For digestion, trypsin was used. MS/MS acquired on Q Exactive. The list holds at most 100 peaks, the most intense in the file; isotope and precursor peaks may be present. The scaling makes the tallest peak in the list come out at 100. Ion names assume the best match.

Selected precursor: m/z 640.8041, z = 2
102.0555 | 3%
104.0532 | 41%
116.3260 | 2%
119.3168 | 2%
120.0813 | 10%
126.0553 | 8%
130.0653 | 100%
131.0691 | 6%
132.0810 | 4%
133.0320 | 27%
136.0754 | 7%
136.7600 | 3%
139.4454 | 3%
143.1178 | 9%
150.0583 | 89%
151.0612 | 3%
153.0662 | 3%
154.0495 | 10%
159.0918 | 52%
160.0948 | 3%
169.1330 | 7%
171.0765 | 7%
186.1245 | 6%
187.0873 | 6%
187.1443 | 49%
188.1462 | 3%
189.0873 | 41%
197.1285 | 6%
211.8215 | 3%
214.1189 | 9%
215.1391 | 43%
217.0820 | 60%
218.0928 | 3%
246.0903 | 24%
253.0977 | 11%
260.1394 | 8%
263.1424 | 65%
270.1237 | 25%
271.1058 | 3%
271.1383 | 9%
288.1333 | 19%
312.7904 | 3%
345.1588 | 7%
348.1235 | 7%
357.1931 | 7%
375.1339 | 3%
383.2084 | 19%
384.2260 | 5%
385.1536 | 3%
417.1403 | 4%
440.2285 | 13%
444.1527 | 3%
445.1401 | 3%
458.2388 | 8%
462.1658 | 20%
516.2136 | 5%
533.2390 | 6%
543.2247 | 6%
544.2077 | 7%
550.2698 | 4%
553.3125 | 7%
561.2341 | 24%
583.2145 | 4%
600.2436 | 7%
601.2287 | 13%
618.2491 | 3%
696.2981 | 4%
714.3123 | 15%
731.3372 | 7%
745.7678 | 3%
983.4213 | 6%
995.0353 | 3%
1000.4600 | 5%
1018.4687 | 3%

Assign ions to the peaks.
imm E at 102.0555 | imm M at 104.0532 | y1 at 150.0583 | y1 M+1 at 151.0612 | imm W at 159.0918 | imm W M+1 at 160.0948 | int. NV-CO at 186.1245 | int. TL-CO at 187.1443 | int. TL-CO M+1 at 188.1462 | a2 at 189.0873 | int. TL-H2O at 197.1285 | int. NV at 214.1189 | int. TL at 215.1391 | b2 at 217.0820 | int. MN at 246.0903 | int. WT-CO at 260.1394 | y2 at 263.1424 | int. WT-H2O at 270.1237 | int. NVG at 271.1383 | int. WT at 288.1333 | int. MNV at 345.1588 | b3 at 348.1235 | int. GIW at 357.1931 | int. EMN at 375.1339 | int. NVGI at 384.2260 | b4-H2O at 444.1527 | b4-NH3 at 445.1401 | int. GIWT at 458.2388 | b4 at 462.1658 | a5 at 533.2390 | b5-H2O at 543.2247 | b5-NH3 at 544.2077 | y4 at 550.2698 | b5 at 561.2341 | b6-H2O at 600.2436 | b6-NH3 at 601.2287 | b6 at 618.2491 | b7-NH3 at 714.3123 | b7 at 731.3372 | b9-H2O at 1000.4600 | b9 at 1018.4687

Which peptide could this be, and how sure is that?
SEMNVGIWTLM [almost certain]

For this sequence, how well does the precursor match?
The mass error is -0.3 ppm, as the calculated m/z is 640.8043.